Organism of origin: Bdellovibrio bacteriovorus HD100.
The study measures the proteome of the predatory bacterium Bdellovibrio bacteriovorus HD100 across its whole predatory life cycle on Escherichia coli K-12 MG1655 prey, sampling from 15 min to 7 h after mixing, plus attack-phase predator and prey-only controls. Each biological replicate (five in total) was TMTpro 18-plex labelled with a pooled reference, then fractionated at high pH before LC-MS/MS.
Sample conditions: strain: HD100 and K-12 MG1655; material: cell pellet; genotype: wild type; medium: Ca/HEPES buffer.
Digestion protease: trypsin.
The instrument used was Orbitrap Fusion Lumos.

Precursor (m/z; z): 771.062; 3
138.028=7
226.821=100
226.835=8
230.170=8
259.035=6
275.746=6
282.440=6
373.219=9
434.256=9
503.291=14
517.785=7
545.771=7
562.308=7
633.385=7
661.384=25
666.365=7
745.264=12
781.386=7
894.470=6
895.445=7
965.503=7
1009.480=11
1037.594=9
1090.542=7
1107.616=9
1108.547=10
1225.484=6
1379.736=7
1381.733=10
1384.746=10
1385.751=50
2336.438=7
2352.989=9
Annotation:
  373.219 y3
  666.365 y6
  781.386 y7
  895.445 y8
  1009.480 y9
  1108.547 y10
  434.256 b1
  562.308 b3
  661.384 b4
  1090.542 b7
  545.771 y10-18^2
  633.385 a4
Call: (+304.21)-EAGVWNELVNNDGVHPTR
Assignment confidence: firm
Molecular formula: C94[13C]7H156N28[15N]2O32; Monoisotopic mass: 2310.1677 Da; Bonds covered: 10 of 17; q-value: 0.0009; Protein match: PA14 domain-containing protein (Bd3184, Q6MIH4); Residues: 182-199; Taxon: Bdellovibrio bacteriovorus; Observed mass: 2310.164 Da; Residues the ladder does not order: A2-G3, W5-E7, G13-H15, P16-R18